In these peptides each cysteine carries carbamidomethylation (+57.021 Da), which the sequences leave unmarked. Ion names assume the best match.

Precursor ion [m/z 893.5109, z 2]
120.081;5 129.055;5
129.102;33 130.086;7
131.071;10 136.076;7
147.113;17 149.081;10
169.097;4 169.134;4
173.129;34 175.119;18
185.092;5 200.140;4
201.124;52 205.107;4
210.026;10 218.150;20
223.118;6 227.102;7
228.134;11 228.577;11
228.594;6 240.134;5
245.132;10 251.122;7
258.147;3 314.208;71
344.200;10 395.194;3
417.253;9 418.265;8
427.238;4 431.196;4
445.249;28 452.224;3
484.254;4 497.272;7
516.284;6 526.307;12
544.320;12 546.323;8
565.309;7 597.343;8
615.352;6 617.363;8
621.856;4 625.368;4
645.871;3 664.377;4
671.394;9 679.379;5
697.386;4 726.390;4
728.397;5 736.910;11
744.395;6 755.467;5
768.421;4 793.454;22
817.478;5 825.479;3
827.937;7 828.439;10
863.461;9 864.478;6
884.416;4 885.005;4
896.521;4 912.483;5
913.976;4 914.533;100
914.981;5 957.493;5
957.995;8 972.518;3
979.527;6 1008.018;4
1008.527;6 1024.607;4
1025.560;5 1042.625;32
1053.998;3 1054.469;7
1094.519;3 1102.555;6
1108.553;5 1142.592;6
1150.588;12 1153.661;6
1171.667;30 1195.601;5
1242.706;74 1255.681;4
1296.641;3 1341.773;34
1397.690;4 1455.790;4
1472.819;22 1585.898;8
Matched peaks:
ion	m/z
y1-H2O	129.102
y1-NH3	130.086
y1	147.113
a2	173.129
int. PS	185.092
y2-H2O	200.140
b2	201.124
y2	218.150
int. EK-H2O	240.134
int. LM	245.132
int. EK	258.147
b3	314.208
int. VLM	344.200
a4	417.253
y4	418.265
b4-H2O	427.238
int. MVAE	431.196
b4	445.249
int. PSLAQ	497.272
b5-H2O	526.307
b5	544.320
y5	546.323
b6-H2O	597.343
b6	615.352
y6	617.363
y12^2	621.856
y13^2	671.394
b7-H2O	726.390
b14^2	728.397
y14^2	736.910
b7	744.395
y15^2	793.454
y8	817.478
precursor-NH3^2	885.005
y9-H2O	896.521
y9	914.533
y10-H2O	1024.607
y10	1042.625
y11-H2O	1153.661
y11	1171.667
y12	1242.706
y13	1341.773
b14	1455.790
y14	1472.819
y15	1585.898
Peptide: TVLMVAEKPSLAQSIAK (0.99)
Modified residues: none | Calculated monoisotopic mass: 1785.0070 Da | Precursor error: +0.1 ppm | Intensity explained: 70% | Backbone bonds with an ion: 14 of 16 | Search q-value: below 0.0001 | From protein: DNA topoisomerase 3-beta-1 (TOP3B, O95985) | Observed mass: 1785.007 Da | Order not fixed by the main ion series: T1-V2, S10-L11

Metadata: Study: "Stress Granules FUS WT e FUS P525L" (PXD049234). The sample originates from Homo sapiens. Sample details: material: stress granule immunoprecipitate; genotype: FUS P525L; treatment: anti-GFP pull-down (GFP-G3BP1); stress: sodium arsenite 0.5 mM. Protease: trypsin. Instrument and fragmentation method: Orbitrap Exploris 480, HCD.